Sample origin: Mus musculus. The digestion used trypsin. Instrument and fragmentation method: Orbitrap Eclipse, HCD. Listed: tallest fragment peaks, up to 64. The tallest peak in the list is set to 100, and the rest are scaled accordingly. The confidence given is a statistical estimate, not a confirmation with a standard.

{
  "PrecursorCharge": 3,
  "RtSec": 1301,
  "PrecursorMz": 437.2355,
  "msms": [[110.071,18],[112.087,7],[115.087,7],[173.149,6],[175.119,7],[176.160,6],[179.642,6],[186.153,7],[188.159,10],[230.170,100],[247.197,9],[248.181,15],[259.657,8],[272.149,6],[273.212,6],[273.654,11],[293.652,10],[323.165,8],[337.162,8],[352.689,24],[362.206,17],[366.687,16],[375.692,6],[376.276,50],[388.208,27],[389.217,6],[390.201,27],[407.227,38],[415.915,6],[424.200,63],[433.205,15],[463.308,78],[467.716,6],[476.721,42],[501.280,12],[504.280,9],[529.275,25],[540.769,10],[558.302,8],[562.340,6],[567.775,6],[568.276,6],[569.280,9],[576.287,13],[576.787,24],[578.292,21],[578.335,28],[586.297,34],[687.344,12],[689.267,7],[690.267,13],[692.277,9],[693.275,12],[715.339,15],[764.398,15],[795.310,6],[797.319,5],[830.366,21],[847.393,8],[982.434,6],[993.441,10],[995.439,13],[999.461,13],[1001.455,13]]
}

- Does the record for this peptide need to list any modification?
  Yes, it is modified: a TMT 6/10/11-plex tag on the N-terminus, carbamidomethylation on C1 and a TMT 6/10/11-plex tag on K7.

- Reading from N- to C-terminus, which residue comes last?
  Lysine, i.e. K.

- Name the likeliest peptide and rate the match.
  1) [+229.1629]-C[+57.0215]RGEDSK[+229.1629] (confident)

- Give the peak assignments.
  112.087 = Imm-R-NH3; 230.170 = intact tag; 273.654 = b2++; 293.652 = b3-NH3++; 362.206 = a1; 366.687 = b4++; 376.276 = y1; 390.201 = b1; 424.200 = b5++; 463.308 = y2; 467.716 = b6++; 529.275 = b2-NH3; 578.335 = y3; 586.297 = b3-NH3; 715.339 = b4-NH3; 764.398 = y5; 830.366 = b5-NH3; 847.393 = b5

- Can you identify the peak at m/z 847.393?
  m/z 847.393 represents b5, namely the first 5 residues (CRGED), charge 1+.